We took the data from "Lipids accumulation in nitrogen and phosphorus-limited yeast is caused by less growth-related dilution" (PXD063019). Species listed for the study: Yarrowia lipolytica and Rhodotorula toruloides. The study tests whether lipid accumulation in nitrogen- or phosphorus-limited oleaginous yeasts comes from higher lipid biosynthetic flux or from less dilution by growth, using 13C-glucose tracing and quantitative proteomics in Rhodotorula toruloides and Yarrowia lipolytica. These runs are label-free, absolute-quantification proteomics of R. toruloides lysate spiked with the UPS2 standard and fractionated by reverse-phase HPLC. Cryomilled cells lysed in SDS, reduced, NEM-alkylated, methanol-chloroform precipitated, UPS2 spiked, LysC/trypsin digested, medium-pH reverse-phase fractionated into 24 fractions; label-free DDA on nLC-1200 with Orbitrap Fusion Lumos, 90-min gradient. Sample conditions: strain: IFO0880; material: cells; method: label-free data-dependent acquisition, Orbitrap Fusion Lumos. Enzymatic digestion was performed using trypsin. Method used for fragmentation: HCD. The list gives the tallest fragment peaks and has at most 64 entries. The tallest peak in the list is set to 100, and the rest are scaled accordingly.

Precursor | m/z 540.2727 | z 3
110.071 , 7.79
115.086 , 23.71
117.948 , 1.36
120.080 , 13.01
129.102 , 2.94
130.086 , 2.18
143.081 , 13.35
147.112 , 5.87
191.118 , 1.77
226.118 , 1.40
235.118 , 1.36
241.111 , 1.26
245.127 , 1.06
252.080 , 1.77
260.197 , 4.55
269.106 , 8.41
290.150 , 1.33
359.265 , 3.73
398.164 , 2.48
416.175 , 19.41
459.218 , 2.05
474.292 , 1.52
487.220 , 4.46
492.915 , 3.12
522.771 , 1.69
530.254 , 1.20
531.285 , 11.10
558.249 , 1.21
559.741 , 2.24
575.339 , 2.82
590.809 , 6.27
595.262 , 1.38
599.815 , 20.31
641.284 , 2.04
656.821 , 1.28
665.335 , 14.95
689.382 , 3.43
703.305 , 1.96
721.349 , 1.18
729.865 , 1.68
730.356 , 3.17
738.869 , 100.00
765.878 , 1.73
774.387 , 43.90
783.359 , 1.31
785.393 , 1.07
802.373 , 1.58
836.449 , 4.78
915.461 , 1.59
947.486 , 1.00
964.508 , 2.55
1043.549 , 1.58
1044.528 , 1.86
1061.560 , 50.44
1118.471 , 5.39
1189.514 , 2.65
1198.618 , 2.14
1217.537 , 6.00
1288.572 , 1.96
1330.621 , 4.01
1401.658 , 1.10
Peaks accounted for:
immonium H	110.071
a2+	115.086
immonium F	120.080
y1-H2O+	129.102
y1-NH3+	130.086
b2+	143.081
y1+	147.112
internal PQ	226.118
internal HP	235.118
internal MH-CO	241.111
y2+	260.197
internal MH	269.106
b3+	290.150
y3+	359.265
internal FMH	416.175
y4+	474.292
y12+++	492.915
y9-NH3++	522.771
a5+	530.254
y9++	531.285
b5+	558.249
y5+	575.339
y10-H2O++	590.809
y10++	599.815
y11-NH3++	656.821
y11++	665.335
y6+	689.382
internal PQFNTD	703.305
y12-H2O++	729.865
y12-NH3++	730.356
y12++	738.869
y13-NH3++	765.878
y13++	774.387
b7+	783.359
y7+	836.449
y8-NH3+	947.486
y8+	964.508
y9-H2O+	1043.549
y9-NH3+	1044.528
y9+	1061.560
y10+	1198.618
Putative IDs:
* AAFMHPQFNTDVLK (0.99)
Modifications: none; Molecular formula: C74H111N19O20S; Theoretical neutral mass: 1617.7973 Da; Bond coverage: 13 of 13; Stretches of unproven order: none